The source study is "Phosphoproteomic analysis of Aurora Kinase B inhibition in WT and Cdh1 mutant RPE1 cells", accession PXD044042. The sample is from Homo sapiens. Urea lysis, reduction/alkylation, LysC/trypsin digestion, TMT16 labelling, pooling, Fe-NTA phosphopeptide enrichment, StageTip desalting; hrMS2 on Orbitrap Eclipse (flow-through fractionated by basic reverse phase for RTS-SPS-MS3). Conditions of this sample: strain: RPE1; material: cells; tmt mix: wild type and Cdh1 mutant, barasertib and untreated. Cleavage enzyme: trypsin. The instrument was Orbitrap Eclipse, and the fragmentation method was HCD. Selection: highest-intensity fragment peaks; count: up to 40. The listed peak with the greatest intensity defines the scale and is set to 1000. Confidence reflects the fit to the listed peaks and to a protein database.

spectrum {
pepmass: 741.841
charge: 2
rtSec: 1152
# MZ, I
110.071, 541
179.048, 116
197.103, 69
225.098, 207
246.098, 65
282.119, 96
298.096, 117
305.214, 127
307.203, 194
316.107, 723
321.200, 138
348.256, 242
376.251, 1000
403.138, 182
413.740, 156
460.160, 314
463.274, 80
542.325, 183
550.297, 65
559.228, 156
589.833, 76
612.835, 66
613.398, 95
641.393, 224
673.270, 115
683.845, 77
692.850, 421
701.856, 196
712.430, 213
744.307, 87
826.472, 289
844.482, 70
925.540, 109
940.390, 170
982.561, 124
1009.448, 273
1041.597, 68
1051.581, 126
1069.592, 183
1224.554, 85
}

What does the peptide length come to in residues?
Length: 11 residues.

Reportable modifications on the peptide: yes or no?
Yes, list a TMTpro tag on the N-terminus, phosphorylation on S3 and carbamidomethylation on C11.

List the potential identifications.
(+304.21)-APS(+79.97)VANVGSHC(+57.02) (confidence 0.99)

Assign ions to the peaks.
376.251: b1, 316.107: y2, 110.071: imm H, 692.850: parent-H3PO4++, 460.160: y4, 826.472: b6-H3PO4, 1009.448: y10-H3PO4, 348.256: a1, 641.393: b4-H3PO4, 712.430: b5-H3PO4, 225.098: SH internal, 542.325: b3-H3PO4, 1069.592: b9-H3PO4, 403.138: y3, 559.228: y5, 305.214: cleaved tag, 982.561: b8-H3PO4, 298.096: y2-H2O, 179.048: y1, 673.270: y6, 925.540: b7-H3PO4, 282.119: GSH internal, 744.307: y7, 197.103: SH-CO internal

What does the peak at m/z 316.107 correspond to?
m/z 316.107, ion y2, the last 2 residues (HC), charge 1+.